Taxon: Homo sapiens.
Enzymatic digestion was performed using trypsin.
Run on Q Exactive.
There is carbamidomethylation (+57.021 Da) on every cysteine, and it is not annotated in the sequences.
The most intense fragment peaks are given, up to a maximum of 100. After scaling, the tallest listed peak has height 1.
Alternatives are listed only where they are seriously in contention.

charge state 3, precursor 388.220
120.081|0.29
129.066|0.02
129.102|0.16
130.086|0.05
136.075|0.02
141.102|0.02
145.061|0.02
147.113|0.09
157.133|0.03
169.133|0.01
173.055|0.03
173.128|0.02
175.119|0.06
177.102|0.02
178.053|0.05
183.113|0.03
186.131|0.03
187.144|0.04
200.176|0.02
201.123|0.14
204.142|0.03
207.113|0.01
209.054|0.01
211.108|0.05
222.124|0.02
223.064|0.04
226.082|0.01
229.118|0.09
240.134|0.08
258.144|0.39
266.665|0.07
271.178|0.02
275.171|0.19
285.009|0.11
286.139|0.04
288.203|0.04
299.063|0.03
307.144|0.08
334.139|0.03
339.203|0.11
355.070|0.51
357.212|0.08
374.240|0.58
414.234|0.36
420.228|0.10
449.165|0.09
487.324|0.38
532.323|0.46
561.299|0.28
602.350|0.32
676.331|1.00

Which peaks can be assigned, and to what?
mz,ion
147.113,y1
275.171,y2
374.240,y3
487.324,y4
602.350,y5
357.212,b3
414.234,b4
561.299,b5
676.331,b6
129.102,y1-18
130.086,y1-17
258.144,y2-17
339.203,b3-18
200.176,a2
201.123,VE-28 internal
211.108,VE-18 internal
229.118,VE internal
286.139,VEG internal
334.139,EGF internal
449.165,EGFD internal
120.081,imm(F)

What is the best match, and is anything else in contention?
KVEGFDLVQK (99%)